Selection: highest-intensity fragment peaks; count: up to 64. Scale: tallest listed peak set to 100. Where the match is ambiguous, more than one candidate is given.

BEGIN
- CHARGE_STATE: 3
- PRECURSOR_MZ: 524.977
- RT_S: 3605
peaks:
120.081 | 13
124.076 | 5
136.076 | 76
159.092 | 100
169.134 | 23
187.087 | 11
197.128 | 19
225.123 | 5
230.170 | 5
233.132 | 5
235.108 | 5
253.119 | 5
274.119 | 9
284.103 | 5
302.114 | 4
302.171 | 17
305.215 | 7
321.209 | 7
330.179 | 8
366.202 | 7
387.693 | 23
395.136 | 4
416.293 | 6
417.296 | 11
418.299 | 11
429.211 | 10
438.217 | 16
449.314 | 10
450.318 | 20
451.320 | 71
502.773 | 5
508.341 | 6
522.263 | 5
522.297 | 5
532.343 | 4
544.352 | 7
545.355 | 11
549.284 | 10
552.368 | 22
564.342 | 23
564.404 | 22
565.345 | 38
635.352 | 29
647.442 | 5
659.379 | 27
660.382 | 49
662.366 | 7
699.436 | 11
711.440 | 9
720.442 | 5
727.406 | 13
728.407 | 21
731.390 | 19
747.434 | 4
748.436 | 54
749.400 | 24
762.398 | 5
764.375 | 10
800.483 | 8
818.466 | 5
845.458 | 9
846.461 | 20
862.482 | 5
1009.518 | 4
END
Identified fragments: {"305.215": "tag ion", "451.320": "y1", "549.284": "b2", "564.404": "y2", "647.442": "y3-CH4SO", "662.366": "b3", "711.440": "y3", "731.390": "b4-H2O", "749.400": "b4", "862.482": "b5", "1009.518": "b6"}
Candidate peptides:
1. [TMTpro]-EDISIM[Oxidation]IK[TMTpro] | firm, 99%
Matched intensity: 18%; Bond coverage: 6 of 7; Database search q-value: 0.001; From protein: Phosphatidylinositol 4-kinase alpha (Pi4ka, E9Q3L2); Position in protein: 1405-1412

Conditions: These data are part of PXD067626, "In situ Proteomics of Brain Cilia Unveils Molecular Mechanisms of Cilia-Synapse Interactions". The sample was prepared from Mus musculus. Sample conditions: extract: streptavidin-enriched biotinylated proteins; fraction: fraction 6. Proteins were digested with trypsin. Method used for fragmentation: HCD.